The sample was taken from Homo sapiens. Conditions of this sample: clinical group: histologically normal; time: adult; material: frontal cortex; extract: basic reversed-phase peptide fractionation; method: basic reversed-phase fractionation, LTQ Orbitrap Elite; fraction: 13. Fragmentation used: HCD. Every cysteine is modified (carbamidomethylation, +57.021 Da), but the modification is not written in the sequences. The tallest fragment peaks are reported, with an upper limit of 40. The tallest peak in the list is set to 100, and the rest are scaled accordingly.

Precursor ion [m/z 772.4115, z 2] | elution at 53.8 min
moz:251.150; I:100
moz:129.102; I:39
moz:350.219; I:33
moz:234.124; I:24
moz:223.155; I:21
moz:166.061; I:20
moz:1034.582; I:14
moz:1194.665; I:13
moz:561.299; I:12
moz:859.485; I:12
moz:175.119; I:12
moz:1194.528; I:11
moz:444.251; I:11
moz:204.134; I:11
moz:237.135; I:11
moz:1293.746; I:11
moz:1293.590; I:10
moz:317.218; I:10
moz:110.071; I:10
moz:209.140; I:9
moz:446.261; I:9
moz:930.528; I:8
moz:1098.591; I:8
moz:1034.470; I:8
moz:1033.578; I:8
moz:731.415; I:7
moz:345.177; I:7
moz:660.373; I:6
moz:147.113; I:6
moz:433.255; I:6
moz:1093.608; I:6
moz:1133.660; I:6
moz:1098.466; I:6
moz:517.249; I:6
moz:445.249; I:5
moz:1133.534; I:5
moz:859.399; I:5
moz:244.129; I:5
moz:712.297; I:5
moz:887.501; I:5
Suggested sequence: LHVTYAGAAVDELGK [high, 90%]
Modifications: none; Formula: C69H110N18O22; Monoisotopic mass: 1542.8042 Da; Precursor error: +2.7 ppm; Bond coverage: 6 of 14; Protein: Phosphatidylethanolamine-binding protein 1 (PEBP1, P30086); Residues: 25-39; Protein's organism: Homo sapiens; Neutral mass: 1542.808 Da
Peak assignments:
moz:251.150; I:100; label:b2
moz:129.102; I:39; label:y1-H2O
moz:350.219; I:33; label:b3
moz:234.124; I:24; label:n/a
moz:223.155; I:21; label:a2
moz:166.061; I:20; label:n/a
moz:1034.582; I:14; label:n/a
moz:1194.665; I:13; label:n/a
moz:561.299; I:12; label:n/a
moz:859.485; I:12; label:n/a
moz:175.119; I:12; label:n/a
moz:1194.528; I:11; label:n/a
moz:444.251; I:11; label:n/a
moz:204.134; I:11; label:y2
moz:237.135; I:11; label:n/a
moz:1293.746; I:11; label:n/a
moz:1293.590; I:10; label:n/a
moz:317.218; I:10; label:y3
moz:110.071; I:10; label:immonium H
moz:209.140; I:9; label:n/a
moz:446.261; I:9; label:y4
moz:930.528; I:8; label:n/a
moz:1098.591; I:8; label:n/a
moz:1034.470; I:8; label:n/a
moz:1033.578; I:8; label:n/a
moz:731.415; I:7; label:n/a
moz:345.177; I:7; label:n/a
moz:660.373; I:6; label:n/a
moz:147.113; I:6; label:y1
moz:433.255; I:6; label:b4-H2O
moz:1093.608; I:6; label:n/a
moz:1133.660; I:6; label:n/a
moz:1098.466; I:6; label:n/a
moz:517.249; I:6; label:n/a
moz:445.249; I:5; label:n/a
moz:1133.534; I:5; label:n/a
moz:859.399; I:5; label:n/a
moz:244.129; I:5; label:n/a
moz:712.297; I:5; label:n/a
moz:887.501; I:5; label:n/a